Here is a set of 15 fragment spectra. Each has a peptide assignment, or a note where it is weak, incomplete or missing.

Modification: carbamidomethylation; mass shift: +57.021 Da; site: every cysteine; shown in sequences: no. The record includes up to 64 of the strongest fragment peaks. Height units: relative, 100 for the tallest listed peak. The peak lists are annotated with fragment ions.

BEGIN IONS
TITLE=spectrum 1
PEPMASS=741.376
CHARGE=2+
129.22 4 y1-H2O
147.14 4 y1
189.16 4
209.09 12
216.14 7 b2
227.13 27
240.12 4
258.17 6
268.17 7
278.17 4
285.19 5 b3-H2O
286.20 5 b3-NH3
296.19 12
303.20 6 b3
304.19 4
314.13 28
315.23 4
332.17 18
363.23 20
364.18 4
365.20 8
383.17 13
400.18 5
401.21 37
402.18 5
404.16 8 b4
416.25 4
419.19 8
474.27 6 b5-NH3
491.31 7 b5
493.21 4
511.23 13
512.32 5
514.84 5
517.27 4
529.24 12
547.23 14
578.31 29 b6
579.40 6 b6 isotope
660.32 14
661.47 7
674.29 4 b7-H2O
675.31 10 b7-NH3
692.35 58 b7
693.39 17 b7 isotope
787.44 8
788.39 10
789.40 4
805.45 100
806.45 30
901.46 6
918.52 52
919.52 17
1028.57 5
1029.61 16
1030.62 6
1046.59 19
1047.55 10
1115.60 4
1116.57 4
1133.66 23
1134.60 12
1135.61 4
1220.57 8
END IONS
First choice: TNSTSSNKSDLSIK
P(correct): 60%

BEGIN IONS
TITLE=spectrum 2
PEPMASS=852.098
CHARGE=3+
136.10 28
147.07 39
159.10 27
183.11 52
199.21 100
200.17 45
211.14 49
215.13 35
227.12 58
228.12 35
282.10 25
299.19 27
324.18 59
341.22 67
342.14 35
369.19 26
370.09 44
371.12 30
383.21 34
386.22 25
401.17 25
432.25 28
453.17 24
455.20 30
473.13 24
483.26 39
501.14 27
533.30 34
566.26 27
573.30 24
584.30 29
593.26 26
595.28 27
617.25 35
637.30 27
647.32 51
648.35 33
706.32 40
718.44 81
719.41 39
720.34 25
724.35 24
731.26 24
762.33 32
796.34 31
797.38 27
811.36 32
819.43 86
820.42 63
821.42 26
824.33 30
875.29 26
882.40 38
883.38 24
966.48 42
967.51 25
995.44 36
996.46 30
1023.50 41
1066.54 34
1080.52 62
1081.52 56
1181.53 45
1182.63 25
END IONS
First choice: unidentified

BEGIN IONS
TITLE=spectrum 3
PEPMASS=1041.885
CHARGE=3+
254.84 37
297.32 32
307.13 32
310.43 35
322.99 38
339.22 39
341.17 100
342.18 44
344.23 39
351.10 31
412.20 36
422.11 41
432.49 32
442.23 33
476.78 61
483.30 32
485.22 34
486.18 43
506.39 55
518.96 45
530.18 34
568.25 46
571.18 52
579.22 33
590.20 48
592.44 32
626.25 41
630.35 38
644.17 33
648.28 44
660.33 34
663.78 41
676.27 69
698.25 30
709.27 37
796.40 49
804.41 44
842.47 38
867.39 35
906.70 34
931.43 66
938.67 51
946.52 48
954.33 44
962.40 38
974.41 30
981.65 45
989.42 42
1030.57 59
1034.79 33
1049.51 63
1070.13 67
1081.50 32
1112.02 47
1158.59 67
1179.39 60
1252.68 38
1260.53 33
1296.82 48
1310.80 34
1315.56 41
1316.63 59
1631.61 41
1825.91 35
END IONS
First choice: not identified

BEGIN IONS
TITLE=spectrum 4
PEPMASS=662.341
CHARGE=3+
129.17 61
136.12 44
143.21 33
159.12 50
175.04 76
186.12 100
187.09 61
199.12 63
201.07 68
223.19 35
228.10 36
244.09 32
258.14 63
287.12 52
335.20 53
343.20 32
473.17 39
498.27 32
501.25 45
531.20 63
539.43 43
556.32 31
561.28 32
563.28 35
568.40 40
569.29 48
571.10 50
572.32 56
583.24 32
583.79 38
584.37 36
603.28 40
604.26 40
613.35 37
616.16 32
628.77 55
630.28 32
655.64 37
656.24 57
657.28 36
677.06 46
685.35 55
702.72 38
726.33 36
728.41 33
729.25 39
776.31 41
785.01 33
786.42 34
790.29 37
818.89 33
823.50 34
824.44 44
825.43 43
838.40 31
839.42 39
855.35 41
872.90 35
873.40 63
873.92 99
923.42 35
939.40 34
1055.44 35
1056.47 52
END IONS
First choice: unassigned

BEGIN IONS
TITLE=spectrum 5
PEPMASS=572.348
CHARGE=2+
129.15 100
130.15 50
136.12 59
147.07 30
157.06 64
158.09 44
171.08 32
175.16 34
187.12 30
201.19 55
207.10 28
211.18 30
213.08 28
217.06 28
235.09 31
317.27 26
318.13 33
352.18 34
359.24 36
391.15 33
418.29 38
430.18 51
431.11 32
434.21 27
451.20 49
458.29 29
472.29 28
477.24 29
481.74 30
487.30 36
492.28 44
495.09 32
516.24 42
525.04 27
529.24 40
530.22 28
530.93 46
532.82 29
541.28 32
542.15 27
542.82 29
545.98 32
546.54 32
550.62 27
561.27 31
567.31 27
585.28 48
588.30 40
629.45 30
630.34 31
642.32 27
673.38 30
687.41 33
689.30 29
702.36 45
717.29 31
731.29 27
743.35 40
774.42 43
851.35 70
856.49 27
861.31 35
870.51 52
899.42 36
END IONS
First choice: unassigned

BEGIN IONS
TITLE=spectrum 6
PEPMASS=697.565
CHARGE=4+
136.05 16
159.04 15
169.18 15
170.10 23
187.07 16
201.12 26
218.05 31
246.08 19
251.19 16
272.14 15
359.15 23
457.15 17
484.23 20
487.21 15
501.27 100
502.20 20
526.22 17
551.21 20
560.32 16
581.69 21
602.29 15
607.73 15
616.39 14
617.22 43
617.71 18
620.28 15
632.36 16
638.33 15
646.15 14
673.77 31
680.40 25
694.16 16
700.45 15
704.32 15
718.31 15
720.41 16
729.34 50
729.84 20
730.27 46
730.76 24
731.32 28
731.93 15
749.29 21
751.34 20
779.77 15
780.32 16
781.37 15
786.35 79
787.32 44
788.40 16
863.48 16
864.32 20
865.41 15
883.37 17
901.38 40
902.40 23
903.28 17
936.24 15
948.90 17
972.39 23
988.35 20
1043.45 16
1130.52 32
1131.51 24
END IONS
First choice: no peptide assigned

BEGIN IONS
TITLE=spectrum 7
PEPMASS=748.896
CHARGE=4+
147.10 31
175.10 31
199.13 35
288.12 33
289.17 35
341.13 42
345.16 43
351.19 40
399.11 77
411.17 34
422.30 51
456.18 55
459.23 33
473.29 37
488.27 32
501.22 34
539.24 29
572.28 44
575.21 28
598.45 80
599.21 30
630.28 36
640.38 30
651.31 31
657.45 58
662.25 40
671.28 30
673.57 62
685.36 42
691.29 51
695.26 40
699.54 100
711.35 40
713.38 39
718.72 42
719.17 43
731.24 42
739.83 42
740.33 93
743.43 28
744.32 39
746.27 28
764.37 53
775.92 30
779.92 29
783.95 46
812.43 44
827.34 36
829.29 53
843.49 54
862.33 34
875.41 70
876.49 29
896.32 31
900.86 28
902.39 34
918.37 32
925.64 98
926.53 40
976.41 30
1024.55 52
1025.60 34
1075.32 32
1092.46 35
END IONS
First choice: unassigned

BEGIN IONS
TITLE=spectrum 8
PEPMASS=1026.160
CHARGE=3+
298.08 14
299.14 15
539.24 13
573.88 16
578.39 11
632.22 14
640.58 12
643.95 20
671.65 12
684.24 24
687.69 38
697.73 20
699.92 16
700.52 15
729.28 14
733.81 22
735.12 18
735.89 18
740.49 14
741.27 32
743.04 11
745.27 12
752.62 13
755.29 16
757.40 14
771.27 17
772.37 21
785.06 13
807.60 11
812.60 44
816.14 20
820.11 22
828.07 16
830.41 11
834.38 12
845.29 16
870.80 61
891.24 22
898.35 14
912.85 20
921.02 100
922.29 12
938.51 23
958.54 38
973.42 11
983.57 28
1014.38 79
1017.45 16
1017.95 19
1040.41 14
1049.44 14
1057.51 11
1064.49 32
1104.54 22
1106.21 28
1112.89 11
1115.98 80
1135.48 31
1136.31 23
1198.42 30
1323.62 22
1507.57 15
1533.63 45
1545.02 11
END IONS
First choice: not identified

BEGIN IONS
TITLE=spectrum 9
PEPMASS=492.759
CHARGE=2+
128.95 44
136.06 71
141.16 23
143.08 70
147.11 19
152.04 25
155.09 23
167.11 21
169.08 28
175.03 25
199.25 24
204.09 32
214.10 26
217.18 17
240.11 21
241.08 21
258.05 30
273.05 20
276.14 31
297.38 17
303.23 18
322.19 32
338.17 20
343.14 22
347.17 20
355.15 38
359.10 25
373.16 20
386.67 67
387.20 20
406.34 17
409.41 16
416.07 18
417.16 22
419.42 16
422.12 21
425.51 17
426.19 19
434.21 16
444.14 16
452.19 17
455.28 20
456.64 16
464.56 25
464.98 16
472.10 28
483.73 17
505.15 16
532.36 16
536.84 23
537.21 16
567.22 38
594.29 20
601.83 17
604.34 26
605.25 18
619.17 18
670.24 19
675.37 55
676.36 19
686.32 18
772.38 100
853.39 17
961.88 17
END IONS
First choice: unidentified

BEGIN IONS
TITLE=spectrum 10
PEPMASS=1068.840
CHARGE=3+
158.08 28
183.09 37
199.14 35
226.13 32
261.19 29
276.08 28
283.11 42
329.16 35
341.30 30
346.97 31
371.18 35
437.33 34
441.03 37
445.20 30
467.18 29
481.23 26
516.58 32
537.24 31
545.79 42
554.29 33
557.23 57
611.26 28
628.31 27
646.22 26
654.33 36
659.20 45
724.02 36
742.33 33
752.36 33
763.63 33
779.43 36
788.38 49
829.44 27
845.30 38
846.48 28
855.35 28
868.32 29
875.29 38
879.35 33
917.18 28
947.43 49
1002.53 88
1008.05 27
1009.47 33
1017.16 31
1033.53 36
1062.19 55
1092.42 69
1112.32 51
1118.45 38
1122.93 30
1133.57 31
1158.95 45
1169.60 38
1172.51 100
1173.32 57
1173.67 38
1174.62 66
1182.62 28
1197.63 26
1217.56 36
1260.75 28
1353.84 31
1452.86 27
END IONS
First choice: unidentified

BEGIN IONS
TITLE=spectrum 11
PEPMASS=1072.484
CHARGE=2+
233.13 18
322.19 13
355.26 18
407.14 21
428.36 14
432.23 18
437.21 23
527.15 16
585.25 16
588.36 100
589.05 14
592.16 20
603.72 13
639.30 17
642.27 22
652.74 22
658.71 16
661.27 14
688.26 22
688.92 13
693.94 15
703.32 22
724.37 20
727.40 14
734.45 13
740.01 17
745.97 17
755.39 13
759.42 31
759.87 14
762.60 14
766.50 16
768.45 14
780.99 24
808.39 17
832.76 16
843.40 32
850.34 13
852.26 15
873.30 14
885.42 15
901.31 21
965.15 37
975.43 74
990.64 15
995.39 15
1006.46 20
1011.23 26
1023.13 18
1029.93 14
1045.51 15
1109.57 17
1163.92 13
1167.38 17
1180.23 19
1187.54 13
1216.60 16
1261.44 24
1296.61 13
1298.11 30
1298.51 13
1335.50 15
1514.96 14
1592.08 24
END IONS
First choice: no peptide assigned

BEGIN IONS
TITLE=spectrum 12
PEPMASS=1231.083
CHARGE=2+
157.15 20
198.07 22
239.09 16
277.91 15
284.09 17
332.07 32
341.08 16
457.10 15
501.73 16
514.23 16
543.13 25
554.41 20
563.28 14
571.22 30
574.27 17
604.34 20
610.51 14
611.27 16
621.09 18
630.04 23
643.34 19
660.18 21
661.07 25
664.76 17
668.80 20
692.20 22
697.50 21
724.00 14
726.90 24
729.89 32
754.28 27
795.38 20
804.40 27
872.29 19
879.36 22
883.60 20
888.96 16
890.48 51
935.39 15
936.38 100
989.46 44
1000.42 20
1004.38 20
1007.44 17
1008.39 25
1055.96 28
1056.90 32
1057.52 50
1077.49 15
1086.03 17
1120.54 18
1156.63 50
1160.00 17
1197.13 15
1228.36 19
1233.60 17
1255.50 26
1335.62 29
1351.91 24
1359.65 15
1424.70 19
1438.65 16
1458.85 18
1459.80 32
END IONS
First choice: unidentified

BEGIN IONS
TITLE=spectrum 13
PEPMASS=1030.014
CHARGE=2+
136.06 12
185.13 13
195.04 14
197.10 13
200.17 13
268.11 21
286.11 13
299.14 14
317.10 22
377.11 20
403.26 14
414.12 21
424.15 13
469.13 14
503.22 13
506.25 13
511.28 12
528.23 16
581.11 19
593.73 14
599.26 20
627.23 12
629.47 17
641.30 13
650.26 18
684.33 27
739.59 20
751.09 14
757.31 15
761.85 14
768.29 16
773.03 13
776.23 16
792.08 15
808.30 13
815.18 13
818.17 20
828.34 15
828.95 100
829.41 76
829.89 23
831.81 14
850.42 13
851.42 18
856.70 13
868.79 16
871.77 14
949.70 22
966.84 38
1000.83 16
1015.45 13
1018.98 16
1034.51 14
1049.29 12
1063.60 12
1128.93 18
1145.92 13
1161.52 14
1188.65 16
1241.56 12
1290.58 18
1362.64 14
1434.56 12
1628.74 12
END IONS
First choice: unidentified

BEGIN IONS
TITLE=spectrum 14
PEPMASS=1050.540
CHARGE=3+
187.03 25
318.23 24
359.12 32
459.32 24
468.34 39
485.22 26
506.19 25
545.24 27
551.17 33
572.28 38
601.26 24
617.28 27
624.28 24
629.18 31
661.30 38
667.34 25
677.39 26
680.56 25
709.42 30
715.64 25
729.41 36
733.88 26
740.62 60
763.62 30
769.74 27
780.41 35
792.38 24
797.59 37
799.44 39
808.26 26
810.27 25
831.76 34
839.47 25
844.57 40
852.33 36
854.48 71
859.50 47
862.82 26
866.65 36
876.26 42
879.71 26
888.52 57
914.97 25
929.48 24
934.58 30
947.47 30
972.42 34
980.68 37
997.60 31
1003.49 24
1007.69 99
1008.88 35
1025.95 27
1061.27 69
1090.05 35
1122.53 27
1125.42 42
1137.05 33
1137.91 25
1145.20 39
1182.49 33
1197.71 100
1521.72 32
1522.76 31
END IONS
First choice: no reliable match

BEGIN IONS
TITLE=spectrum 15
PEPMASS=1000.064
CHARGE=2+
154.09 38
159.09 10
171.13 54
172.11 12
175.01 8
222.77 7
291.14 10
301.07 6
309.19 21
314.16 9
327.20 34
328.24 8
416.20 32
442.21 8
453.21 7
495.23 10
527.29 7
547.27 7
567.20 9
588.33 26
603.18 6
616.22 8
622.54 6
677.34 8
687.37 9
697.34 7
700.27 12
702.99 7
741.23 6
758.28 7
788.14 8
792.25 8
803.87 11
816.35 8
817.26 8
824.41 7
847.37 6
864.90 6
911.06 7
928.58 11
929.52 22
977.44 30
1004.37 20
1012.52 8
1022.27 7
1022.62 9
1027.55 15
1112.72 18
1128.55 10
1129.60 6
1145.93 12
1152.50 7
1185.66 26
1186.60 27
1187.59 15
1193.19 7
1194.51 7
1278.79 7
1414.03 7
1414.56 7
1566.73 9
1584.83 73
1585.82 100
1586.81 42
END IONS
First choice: no reliable match

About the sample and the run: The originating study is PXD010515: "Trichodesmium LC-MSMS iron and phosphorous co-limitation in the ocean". This one is from Trichodesmium erythraeum IMS101. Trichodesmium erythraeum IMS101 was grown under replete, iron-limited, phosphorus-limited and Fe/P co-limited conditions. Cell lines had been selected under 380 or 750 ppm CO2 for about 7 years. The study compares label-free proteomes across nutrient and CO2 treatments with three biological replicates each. Recorded for this sample: strain: IMS101. Cleaved with trypsin. Mass spectrometer: Orbitrap Fusion. Fragment masses are of low resolution, good to about 0.5 m/z.